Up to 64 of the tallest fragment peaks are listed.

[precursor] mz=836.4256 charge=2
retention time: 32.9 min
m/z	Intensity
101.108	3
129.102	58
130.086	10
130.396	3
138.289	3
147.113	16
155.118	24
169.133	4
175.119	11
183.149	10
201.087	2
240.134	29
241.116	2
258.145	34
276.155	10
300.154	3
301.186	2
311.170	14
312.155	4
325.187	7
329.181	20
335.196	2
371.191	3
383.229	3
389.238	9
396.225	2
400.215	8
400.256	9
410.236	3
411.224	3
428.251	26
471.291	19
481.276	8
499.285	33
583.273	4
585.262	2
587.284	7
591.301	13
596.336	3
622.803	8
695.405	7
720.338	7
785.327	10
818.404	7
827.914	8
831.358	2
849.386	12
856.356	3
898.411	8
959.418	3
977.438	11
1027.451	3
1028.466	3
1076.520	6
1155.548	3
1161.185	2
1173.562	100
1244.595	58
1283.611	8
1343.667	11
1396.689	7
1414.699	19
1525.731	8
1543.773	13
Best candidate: KEAVAPVQEESDLEK, probability 0.99
Modifications: none
Chemical formula: C71H118N18O28
Precursor error: +0.2 ppm
Source protein: Cytoplasmic dynein 1 intermediate chain 2 (DYNC1I2, Q13409)
Protein positions: 41-55
Species: Homo sapiens
Measured neutral mass: 1670.837 Da
Order not shown by the fragments: K1-E2, S11-D12
Ion assignments: 101.108 is a1, 129.102 is y1-H2O, 130.086 is y1-NH3, 147.113 is y1, 201.087 is internal EA, 240.134 is b2-H2O, 241.116 is b2-NH3, 258.145 is b2, 276.155 is y2, 300.154 is internal EAV, 301.186 is a3, 311.170 is b3-H2O, 312.155 is b3-NH3, 325.187 is internal PVQ, 329.181 is b3, 371.191 is internal EAVA, 389.238 is y3, 396.225 is internal APVQ, 400.256 is a4, 410.236 is b4-H2O, 411.224 is b4-NH3, 428.251 is b4, 471.291 is a5, 481.276 is b5-H2O, 499.285 is b5, 583.273 is internal PVQEE, 587.284 is y10^2, 591.301 is y5, 596.336 is b6, 622.803 is y11^2, 695.405 is b7, 720.338 is y6, 827.914 is prec-NH3^2, 849.386 is y7, 959.418 is y8-H2O, 977.438 is y8, 1076.520 is y9, 1155.548 is y10-H2O, 1173.562 is y10, 1244.595 is y11, 1283.611 is b12, 1343.667 is y12, 1396.689 is b13, 1414.699 is y13, 1525.731 is b14

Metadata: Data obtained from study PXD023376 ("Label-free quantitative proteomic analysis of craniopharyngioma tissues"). Source organism: Homo sapiens. Label-free proteomic comparison of the two craniopharyngioma subtypes, adamantinomatous (ACP) and papillary (PCP), using frozen tumor tissue. Six ACP and six PCP tumors were each analysed by single-run LC-MS/MS to find subtype-associated protein changes. Peptides were produced with trypsin as the protease. These are HCD spectra acquired on Q Exactive Plus.